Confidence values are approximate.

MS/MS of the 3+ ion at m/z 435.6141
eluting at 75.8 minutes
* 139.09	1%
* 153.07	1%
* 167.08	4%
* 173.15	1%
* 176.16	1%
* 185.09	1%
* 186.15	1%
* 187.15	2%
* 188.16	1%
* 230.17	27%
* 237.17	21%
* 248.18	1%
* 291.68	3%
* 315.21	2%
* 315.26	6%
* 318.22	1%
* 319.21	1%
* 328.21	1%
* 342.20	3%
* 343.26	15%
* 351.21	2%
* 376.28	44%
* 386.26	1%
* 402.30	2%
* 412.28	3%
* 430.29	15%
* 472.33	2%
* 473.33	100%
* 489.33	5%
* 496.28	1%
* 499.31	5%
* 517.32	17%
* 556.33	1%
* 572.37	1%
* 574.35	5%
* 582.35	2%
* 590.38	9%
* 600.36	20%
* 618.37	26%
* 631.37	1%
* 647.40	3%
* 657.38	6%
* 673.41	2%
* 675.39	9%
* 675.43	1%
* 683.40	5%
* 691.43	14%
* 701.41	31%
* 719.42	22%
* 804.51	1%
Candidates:
1) [+229.1629]-LSSTTIPK[+229.1629] (confidence 99%)
PTMs: a TMT 6/10/11-plex tag on the N-terminus and a TMT 6/10/11-plex tag on K8 | Elemental formula: C53[13C]8H107N11[15N]2O17 | Taxon: Desulfitobacterium hafniense | Residues the ladder does not order: none
Matched peaks: {"intact tag": 230.17, "y2++": 237.17, "a1": 315.26, "b1": 343.26, "y1": 376.28, "a2": 402.30, "b2-H2O": 412.28, "b2": 430.29, "y2": 473.33, "a3": 489.33, "b3-H2O": 499.31, "b3": 517.32, "a4": 590.38, "b4-H2O": 600.36, "b4": 618.37, "a5": 691.43, "b5-H2O": 701.41, "b5": 719.42}

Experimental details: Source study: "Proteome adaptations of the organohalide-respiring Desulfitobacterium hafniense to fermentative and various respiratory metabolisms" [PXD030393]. The sample derives from Desulfitobacterium hafniense DCB-2. Experimental condition: strain: DCB-2; material: cells; extract: OFF-Gel peptide fraction; fraction: 12. Protease used: trypsin. Setup: Orbitrap Fusion Lumos, HCD.